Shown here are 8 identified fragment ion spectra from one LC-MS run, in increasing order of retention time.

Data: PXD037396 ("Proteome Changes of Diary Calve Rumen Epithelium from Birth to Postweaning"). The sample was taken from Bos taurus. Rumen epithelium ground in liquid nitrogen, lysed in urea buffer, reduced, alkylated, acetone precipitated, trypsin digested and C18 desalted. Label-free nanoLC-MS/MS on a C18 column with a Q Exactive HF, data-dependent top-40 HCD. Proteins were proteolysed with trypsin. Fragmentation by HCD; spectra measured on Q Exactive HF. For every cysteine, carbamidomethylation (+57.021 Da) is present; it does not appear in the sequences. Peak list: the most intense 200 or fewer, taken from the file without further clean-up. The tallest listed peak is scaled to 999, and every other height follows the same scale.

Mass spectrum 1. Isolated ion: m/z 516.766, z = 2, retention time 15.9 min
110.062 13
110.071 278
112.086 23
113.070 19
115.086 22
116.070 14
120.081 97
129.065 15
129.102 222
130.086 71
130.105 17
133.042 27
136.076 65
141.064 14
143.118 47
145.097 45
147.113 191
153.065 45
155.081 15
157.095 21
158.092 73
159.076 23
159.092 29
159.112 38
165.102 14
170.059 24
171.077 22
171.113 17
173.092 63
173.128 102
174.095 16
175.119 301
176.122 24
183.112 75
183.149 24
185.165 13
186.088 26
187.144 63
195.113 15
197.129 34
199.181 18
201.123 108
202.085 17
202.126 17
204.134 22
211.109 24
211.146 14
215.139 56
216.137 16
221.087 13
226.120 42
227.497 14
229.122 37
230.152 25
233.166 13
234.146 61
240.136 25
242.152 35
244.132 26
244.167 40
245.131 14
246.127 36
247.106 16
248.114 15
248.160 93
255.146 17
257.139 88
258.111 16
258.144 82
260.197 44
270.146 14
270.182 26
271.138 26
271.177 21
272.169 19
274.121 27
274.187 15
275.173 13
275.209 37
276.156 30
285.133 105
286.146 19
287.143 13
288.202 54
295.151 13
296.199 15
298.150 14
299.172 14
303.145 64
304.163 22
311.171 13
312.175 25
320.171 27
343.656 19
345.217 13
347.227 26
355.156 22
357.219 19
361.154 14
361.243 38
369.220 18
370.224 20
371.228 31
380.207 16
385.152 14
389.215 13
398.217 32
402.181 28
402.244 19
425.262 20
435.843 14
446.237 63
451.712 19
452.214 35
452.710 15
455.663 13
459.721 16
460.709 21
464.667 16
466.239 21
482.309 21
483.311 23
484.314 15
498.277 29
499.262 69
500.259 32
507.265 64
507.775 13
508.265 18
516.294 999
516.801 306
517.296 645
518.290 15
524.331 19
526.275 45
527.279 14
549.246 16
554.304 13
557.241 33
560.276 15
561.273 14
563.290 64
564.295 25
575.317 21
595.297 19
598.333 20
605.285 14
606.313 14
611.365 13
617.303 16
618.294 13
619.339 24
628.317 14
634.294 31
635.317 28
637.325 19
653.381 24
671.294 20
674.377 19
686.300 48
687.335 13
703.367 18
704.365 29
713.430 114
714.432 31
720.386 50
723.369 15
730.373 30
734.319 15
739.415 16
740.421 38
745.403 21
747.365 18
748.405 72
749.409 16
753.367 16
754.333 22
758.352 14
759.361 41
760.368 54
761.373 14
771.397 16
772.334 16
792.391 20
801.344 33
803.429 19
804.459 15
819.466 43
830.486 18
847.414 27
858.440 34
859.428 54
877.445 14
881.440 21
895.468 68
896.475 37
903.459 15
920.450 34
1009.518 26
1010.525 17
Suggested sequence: HFIQCLSK
Conf.: 99%
Competing matches: none found
Explained intensity: 20%; Taxon: Bos taurus
Ions assigned: 110.071 is H immonium; 120.081 is F immonium; 129.102 is y1-H2O; 130.086 is y1-NH3; 130.105 is y1-H2O 13C; 133.042 is C(cam) immonium; 147.113 is y1; 234.146 is y2; 245.131 is y4-H2O(2+); 257.139 is a2; 285.133 is b2; 343.656 is b5(2+); 347.227 is y3; 361.154 is CLS internal; 370.224 is a3; 380.207 is b3-H2O; 389.215 is FIQ internal; 398.217 is b3; 402.181 is IQC internal; 498.277 is a4; 526.275 is b4; 527.279 is b4 13C; 549.246 is FIQC internal; 617.303 is y5-H2O; 618.294 is y5-NH3; 635.317 is y5; 686.300 is b5; 748.405 is y6; 749.409 is y6 13C; 895.468 is y7; 896.475 is y7 13C

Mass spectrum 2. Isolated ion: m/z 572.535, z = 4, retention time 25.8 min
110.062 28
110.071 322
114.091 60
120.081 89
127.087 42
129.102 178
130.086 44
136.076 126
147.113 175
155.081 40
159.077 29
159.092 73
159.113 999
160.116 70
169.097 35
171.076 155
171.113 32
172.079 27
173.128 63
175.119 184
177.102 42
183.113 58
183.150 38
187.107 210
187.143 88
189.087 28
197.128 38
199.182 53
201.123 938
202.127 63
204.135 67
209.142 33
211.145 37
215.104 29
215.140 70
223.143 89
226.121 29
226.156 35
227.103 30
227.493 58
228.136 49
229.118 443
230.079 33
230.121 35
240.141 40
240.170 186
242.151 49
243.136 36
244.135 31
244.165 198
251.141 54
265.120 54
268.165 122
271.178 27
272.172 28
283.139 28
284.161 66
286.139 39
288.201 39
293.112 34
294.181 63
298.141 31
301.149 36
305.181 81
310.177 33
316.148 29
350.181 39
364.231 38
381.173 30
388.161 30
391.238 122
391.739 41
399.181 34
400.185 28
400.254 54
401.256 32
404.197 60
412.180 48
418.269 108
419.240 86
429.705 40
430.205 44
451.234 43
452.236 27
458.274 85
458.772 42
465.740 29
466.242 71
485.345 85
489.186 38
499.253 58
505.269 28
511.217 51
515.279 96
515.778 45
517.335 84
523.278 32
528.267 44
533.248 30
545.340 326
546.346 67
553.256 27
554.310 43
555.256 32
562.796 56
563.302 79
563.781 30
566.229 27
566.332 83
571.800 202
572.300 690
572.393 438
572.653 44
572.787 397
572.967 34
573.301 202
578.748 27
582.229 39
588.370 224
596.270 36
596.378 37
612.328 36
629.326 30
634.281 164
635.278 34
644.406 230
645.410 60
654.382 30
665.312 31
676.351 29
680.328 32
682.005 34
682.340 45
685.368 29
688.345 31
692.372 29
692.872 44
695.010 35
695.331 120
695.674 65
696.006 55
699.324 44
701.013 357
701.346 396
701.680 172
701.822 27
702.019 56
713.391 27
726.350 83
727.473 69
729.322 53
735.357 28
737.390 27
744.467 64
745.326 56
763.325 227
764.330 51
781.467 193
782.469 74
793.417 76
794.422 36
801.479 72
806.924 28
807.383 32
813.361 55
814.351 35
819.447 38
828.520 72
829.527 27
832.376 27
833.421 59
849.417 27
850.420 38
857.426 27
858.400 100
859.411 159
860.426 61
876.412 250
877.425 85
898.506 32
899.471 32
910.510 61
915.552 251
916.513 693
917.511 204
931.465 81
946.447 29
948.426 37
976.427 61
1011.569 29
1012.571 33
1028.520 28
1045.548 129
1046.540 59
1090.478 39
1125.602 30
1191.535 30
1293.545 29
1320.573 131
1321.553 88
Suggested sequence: SVGCDRPINYNTEHVGTVLR
Conf.: 90%
Competing matches: none found
Explained intensity: 26%; Taxon: Bos taurus
Ions assigned: 110.071 is H immonium; 136.076 is Y immonium; 159.113 is a2; 160.116 is a2 13C; 169.097 is b2-H2O; 175.119 is y1; 187.107 is b2; 226.121 is b3-H2O; 271.178 is y2-NH3; 288.201 is y2; 391.238 is y7(2+); 391.739 is y7(2+) 13C; 489.186 is GCDR internal; 545.340 is y5; 546.346 is y5 13C; 563.302 is y10(2+); 644.406 is y6; 645.410 is y6 13C; 682.005 is y17(3+); 682.340 is y17(3+) 13C; 701.013 is y18(3+); 701.346 is y18(3+) 13C; 701.680 is y18(3+) 13C2; 702.019 is y18(3+) 13C3; 745.326 is b13-NH3(2+); 781.467 is y7; 782.469 is y7 13C; 806.924 is y14(2+); 813.361 is b14-H2O(2+); 910.510 is y8; 1011.569 is y9; 1012.571 is y9 13C; 1125.602 is y10

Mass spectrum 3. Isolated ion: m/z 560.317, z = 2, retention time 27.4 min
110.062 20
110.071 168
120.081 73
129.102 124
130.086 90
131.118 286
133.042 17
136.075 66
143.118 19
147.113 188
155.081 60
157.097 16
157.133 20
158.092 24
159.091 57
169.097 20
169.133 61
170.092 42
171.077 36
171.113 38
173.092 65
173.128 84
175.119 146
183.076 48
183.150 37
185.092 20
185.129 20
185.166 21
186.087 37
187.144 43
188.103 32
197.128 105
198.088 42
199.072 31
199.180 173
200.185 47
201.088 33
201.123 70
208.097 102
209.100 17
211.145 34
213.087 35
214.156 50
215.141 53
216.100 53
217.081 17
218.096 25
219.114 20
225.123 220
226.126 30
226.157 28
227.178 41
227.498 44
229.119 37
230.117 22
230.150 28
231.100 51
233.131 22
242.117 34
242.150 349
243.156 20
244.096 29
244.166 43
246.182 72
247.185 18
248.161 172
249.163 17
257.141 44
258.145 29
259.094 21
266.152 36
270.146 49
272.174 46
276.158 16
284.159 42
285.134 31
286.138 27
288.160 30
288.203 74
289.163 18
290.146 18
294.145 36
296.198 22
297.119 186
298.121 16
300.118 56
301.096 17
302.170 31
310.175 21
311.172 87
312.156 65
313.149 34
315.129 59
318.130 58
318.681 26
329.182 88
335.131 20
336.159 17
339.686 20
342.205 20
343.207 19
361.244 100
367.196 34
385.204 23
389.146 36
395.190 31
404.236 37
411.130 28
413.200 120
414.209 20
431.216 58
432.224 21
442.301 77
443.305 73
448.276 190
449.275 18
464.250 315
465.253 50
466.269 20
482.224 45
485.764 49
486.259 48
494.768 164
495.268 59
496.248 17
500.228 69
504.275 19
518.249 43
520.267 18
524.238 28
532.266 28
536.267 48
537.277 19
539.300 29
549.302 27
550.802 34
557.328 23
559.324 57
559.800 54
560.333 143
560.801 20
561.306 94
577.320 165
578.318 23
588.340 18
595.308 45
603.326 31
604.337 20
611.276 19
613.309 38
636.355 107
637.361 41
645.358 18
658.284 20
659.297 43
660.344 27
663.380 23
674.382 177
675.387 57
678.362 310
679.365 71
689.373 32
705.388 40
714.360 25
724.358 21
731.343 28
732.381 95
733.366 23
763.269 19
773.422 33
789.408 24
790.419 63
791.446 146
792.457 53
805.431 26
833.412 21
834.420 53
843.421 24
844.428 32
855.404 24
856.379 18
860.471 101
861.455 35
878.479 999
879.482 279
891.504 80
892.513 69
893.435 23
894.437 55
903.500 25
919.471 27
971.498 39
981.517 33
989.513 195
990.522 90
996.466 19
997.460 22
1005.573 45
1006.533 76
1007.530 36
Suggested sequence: LQSLTESLTK
Conf.: 99%
Competing matches: none found
Explained intensity: 41%; Taxon: Bos taurus
Ions assigned: 129.102 is y1-H2O; 130.086 is y1-NH3; 147.113 is y1; 173.128 is SL-CO internal; 199.072 is ES-H2O internal; 201.123 is SL internal; 214.156 is a2; 217.081 is ES internal; 225.123 is b2-NH3; 226.126 is b2-NH3 13C; 230.150 is y2-H2O; 242.150 is b2; 248.161 is y2; 249.163 is y2 13C; 284.159 is SLT-H2O internal; 300.118 is TES-H2O internal; 302.170 is SLT internal; 311.172 is b3-H2O; 312.156 is b3-NH3; 318.130 is TES internal; 329.182 is b3; 339.686 is y6(2+); 361.244 is y3; 431.216 is SLTE internal; 432.224 is SLTE internal 13C; 448.276 is y4; 494.768 is y9-H2O(2+); 495.268 is y9-H2O(2+) 13C; 577.320 is y5; 578.318 is y5 13C; 678.362 is y6; 679.365 is y6 13C; 791.446 is y7; 860.471 is y8-H2O; 861.455 is y8-NH3; 878.479 is y8; 879.482 is y8 13C; 989.513 is y9-NH3; 990.522 is y9-NH3 13C; 1006.533 is y9; 1007.530 is y9 13C
Likely interfering peptide: EANMPLPGYK (2+), giving 201.088 is b2; 310.175 is y2; 315.129 is b3; 367.196 is y3; 464.250 is y4; 674.382 is y6; 805.431 is y7; 919.471 is y8

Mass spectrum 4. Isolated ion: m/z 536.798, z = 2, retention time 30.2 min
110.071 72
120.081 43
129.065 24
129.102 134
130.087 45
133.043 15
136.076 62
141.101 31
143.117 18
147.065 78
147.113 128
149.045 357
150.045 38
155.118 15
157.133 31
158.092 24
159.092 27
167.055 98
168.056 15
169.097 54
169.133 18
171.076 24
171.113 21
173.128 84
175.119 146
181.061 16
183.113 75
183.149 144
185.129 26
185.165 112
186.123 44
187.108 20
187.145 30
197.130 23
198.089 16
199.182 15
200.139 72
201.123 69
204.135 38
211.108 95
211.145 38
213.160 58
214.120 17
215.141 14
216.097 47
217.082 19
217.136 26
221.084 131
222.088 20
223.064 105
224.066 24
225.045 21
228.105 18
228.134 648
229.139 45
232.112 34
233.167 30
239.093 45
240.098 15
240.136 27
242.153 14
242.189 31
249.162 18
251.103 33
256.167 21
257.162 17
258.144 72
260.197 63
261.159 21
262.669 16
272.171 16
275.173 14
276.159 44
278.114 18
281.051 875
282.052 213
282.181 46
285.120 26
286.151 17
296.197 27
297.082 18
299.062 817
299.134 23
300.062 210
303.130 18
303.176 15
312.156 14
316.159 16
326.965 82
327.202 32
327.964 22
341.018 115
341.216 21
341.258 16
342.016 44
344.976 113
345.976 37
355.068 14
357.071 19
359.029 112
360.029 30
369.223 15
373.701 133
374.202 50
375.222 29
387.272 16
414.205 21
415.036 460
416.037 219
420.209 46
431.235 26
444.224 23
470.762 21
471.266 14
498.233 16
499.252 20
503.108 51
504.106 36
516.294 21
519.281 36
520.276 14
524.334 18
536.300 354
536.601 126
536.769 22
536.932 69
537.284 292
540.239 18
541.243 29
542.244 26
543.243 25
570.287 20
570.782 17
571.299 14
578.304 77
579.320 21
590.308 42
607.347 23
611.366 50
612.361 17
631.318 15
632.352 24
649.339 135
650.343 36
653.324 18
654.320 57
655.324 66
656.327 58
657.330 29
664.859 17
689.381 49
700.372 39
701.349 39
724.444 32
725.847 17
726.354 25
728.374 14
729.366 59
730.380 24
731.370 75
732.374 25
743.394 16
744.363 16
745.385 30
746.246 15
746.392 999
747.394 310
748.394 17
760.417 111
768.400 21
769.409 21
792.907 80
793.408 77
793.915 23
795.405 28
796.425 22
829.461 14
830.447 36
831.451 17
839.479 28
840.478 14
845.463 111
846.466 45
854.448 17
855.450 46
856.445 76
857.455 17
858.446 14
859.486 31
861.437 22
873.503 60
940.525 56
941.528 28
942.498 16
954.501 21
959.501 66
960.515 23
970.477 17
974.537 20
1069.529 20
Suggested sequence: INVPAFQQR
Conf.: 99%
Competing matches: none found
Explained intensity: 25%; Taxon: Bos taurus
Ions assigned: 120.081 is F immonium; 158.092 is y1-NH3; 175.119 is y1; 200.139 is a2; 211.108 is b2-NH3; 228.134 is b2; 229.139 is b2 13C; 286.151 is y2-NH3; 303.176 is y2; 327.202 is b3; 373.701 is y6(2+); 374.202 is y6(2+) 13C; 414.205 is y3-NH3; 431.235 is y3; 444.224 is PAFQ internal; 578.304 is y4; 649.339 is y5; 650.343 is y5 13C; 729.366 is y6-NH3; 746.392 is y6; 747.394 is y6 13C; 748.394 is y6 13C2; 845.463 is y7; 846.466 is y7 13C; 959.501 is y8

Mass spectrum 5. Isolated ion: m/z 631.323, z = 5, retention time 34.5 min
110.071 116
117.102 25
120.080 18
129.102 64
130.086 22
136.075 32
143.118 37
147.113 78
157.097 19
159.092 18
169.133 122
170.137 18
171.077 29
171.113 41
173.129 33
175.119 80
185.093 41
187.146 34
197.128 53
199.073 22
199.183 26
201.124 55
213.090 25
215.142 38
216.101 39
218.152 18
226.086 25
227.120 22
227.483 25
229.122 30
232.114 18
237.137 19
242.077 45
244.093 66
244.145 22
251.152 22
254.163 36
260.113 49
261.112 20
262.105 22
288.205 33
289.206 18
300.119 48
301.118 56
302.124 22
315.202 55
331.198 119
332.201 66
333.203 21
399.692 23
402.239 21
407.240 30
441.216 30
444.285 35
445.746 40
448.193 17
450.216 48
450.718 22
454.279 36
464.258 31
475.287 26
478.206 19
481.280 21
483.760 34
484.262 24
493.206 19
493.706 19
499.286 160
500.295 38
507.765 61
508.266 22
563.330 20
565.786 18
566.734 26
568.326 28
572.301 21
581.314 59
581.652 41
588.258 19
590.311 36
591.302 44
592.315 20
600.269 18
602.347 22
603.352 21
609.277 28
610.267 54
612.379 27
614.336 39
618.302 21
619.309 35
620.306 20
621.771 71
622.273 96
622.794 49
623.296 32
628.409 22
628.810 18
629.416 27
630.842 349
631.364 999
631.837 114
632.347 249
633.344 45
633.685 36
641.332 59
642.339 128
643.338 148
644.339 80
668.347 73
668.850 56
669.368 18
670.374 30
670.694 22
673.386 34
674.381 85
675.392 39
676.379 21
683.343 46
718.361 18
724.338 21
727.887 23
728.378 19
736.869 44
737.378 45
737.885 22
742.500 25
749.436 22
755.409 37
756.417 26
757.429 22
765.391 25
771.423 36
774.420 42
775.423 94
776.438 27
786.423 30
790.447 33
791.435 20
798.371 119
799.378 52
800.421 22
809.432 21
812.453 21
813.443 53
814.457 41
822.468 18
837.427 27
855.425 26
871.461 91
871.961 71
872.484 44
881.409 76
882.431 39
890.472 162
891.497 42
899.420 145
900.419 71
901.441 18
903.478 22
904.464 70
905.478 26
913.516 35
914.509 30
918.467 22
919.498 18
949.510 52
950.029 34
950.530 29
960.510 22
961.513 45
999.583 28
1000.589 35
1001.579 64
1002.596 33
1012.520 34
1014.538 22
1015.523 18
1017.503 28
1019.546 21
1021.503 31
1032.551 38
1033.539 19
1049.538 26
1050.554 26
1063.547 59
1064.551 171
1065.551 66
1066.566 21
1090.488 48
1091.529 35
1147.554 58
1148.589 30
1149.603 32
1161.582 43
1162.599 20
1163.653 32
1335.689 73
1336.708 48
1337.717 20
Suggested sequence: RPSLNDDTLNEGVGLVHPSTTAEHIPSPAK
Conf.: 99%
Competing matches: none found
Explained intensity: 23%; Taxon: Bos taurus
Ions assigned: 110.071 is H immonium; 129.102 is y1-H2O; 130.086 is y1-NH3; 147.113 is y1; 201.124 is y2-NH3; 218.152 is y2; 237.137 is b2-NH3; 254.163 is b2; 315.202 is y3; 399.692 is b7(2+); 402.239 is y4; 407.240 is GLVH internal; 441.216 is b8-H2O(2+); 450.216 is b8(2+); 450.718 is b8(2+) 13C; 454.279 is b4; 481.280 is y5-H2O; 499.286 is y5; 568.326 is b5; 581.314 is y17(3+); 581.652 is y17(3+) 13C; 612.379 is y6; 614.336 is y18(3+); 668.347 is y13(2+); 668.850 is y13(2+) 13C; 683.343 is b6; 727.887 is y14-H2O(2+); 728.378 is y14-NH3(2+); 736.869 is y14(2+); 749.436 is y7; 786.423 is y15(2+); 798.371 is b7; 799.378 is b7 13C; 871.461 is y17(2+); 871.961 is y17(2+) 13C; 881.409 is b8-H2O; 899.420 is b8; 900.419 is b8 13C; 949.510 is y9; 1012.520 is b9; 1032.551 is y10-H2O; 1033.539 is y10-NH3; 1335.689 is y13

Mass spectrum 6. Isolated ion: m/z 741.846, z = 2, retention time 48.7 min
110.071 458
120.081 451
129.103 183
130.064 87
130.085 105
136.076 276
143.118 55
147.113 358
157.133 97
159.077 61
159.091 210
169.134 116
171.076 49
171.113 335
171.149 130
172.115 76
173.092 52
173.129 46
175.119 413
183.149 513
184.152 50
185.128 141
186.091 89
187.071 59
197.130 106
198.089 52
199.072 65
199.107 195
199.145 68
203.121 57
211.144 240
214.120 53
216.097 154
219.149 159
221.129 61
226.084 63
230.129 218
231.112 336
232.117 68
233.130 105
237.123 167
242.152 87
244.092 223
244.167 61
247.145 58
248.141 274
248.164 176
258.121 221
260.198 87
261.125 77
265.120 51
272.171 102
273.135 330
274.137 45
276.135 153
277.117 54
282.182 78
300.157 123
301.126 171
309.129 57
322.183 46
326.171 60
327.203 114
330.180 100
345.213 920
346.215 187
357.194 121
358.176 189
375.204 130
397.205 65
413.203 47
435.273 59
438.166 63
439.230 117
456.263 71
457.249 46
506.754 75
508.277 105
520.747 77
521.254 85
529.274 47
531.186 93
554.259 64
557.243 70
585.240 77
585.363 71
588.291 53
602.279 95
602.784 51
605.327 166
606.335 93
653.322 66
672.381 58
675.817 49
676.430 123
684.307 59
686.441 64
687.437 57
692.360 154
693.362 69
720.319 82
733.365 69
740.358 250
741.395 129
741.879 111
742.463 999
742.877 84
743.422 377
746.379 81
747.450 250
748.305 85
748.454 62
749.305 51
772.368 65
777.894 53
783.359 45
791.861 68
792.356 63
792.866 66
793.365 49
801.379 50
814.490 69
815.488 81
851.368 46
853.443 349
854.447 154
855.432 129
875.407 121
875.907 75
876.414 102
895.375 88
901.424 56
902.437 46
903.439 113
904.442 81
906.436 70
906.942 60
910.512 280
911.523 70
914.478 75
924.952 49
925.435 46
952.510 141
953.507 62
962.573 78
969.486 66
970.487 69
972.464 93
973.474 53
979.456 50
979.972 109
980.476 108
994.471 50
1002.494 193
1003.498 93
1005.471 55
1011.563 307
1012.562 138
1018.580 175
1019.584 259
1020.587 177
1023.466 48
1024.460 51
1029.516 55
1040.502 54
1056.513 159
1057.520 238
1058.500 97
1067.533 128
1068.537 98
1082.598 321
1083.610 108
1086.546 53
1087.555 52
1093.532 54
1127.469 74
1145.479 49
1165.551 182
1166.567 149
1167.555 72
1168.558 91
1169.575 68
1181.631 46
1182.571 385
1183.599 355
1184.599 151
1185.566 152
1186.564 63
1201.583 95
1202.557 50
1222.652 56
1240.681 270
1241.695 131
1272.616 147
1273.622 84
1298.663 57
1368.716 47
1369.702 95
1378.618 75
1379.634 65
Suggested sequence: NWDDVLSVDYTR
Conf.: 99%
Competing matches: none found
Explained intensity: 13%; Taxon: Bos taurus
Ions assigned: 136.076 is Y immonium; 159.091 is W immonium; 175.119 is y1; 273.135 is a2; 274.137 is a2 13C; 301.126 is b2; 439.230 is y3; 531.186 is b4; 554.259 is y4; 653.322 is y5; 675.817 is y11-H2O(2+); 853.443 is y7; 854.447 is y7 13C; 952.510 is y8; 953.507 is y8 13C; 1067.533 is y9; 1068.537 is y9 13C; 1165.551 is y10-NH3; 1182.571 is y10
Likely interfering peptide: QFVVFEGNHYFYSPYPTK (3+), giving 147.113 is y1; 276.135 is b2; 345.213 is y3; 375.204 is b3; 508.277 is y4; 605.327 is y5; 692.360 is y6; 1002.494 is y8; 1058.500 is b9

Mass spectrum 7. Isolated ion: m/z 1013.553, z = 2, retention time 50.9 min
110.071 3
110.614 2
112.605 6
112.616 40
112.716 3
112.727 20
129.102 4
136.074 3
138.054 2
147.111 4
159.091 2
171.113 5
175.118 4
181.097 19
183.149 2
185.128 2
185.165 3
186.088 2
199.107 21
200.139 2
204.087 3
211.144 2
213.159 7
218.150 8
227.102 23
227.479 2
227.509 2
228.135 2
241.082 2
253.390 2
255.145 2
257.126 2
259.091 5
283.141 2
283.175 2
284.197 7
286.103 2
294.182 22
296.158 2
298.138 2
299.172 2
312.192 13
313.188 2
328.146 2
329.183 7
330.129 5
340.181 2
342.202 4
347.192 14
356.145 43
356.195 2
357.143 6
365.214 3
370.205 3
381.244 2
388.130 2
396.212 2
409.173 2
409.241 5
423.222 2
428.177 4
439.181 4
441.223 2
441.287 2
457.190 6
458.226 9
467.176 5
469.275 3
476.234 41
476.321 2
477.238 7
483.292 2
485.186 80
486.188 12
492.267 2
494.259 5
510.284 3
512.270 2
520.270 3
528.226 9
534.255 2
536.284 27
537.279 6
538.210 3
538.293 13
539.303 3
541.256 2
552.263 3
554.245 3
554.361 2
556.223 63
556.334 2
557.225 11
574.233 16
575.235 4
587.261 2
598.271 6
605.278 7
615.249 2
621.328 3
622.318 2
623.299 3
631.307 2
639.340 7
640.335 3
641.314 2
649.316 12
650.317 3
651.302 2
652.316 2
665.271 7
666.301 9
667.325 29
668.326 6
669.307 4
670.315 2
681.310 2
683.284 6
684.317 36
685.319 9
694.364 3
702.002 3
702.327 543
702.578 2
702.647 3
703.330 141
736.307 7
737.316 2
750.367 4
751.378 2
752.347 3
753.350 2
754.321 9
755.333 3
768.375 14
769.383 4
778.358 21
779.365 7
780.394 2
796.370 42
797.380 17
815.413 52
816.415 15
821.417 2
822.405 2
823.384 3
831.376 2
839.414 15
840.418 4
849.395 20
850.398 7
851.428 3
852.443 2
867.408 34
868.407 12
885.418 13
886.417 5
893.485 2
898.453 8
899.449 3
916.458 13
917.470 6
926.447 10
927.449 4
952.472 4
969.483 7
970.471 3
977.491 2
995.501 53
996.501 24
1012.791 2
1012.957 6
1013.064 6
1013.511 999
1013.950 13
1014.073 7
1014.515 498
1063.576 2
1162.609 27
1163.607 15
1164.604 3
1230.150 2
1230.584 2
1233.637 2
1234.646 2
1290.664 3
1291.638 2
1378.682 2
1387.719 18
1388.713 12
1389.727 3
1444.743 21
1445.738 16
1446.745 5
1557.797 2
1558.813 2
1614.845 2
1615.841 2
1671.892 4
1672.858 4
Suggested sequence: VLAAGGLGPGAPLTSLDPTYR
Conf.: 90%
Competing matches: none found
Explained intensity: 5%; Taxon: Bos taurus
Ions assigned: 136.074 is Y immonium; 175.118 is y1; 185.165 is a2; 213.159 is b2; 284.197 is b3; 469.275 is b6; 536.284 is y4; 694.364 is y13(2+); 851.428 is y7; 952.472 is y8; 1162.609 is y10; 1163.607 is y10 13C; 1164.604 is y10 13C2; 1233.637 is y11; 1234.646 is y11 13C; 1290.664 is y12; 1387.719 is y13; 1388.713 is y13 13C; 1389.727 is y13 13C2; 1444.743 is y14; 1445.738 is y14 13C; 1446.745 is y14 13C2; 1614.845 is y16; 1615.841 is y16 13C

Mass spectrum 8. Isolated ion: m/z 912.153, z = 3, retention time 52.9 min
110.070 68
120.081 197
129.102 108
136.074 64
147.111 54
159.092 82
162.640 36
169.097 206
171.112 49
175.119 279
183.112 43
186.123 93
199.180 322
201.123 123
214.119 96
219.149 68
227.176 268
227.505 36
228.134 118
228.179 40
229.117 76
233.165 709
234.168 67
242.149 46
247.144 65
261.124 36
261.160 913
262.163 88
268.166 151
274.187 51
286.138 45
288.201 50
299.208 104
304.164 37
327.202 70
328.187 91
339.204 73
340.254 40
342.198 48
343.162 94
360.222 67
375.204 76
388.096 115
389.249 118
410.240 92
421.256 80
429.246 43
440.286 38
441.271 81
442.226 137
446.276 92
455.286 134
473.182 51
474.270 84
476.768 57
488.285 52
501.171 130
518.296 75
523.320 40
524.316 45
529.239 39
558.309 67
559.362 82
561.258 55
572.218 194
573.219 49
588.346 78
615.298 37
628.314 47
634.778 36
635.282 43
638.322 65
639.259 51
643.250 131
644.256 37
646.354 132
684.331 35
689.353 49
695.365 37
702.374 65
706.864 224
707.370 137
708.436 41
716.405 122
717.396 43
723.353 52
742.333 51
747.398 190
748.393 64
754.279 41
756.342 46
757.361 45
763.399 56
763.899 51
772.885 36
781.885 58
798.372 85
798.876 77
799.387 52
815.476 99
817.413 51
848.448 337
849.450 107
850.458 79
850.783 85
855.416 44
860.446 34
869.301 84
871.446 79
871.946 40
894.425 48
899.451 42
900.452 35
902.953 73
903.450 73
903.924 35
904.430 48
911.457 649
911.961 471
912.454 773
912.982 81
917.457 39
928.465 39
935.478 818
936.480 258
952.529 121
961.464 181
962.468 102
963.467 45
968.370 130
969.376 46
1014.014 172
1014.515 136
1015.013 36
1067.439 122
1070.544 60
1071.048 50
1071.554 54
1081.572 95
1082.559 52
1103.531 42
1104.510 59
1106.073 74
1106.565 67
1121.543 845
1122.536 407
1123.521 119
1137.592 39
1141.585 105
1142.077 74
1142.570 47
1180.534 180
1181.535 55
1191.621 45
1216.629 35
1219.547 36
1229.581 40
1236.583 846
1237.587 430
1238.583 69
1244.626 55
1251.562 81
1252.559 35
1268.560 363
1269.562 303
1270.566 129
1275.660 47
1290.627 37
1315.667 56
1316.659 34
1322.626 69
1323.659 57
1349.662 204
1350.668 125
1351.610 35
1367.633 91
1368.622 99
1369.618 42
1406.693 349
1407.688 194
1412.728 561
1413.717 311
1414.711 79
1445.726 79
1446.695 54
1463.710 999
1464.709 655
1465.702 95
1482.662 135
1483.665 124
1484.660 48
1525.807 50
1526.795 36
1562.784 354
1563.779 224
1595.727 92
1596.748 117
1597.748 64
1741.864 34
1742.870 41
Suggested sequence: GKPAVAALGDLSELPAYEHVQAALASR
Conf.: 99%
Competing matches: none found
Explained intensity: 14%; Taxon: Bos taurus
Ions assigned: 110.070 is H immonium; 136.074 is Y immonium; 169.097 is b2-NH3; 175.119 is y1; 186.123 is b2; 429.246 is y4-NH3; 446.276 is y4; 476.768 is y9(2+); 488.285 is b11-H2O(2+); 524.316 is b6; 588.346 is y6; 706.864 is y13(2+); 707.370 is y13(2+) 13C; 708.436 is b8; 716.405 is y7; 815.476 is y8; 871.446 is y16(2+); 871.946 is y16(2+) 13C; 952.529 is y9; 1014.014 is y19(2+); 1014.515 is y19(2+) 13C; 1015.013 is y19(2+) 13C2; 1070.544 is y20(2+); 1071.048 is y20(2+) 13C; 1071.554 is y20(2+) 13C2; 1081.572 is y10; 1106.073 is y21(2+); 1141.585 is y22(2+); 1142.077 is y22(2+) 13C; 1142.570 is y22(2+) 13C2; 1191.621 is b13-H2O; 1244.626 is y11; 1315.667 is y12; 1316.659 is y12 13C; 1412.728 is y13; 1525.807 is y14
Likely interfering peptide: LILDVFCGSQMHFVR (2+), giving 227.176 is b2; 274.187 is y2; 421.256 is y3; 455.286 is b4; 689.353 is y5; 817.413 is y6; 961.464 is y8; 1268.560 is y10; 1367.633 is y11; 1482.662 is y12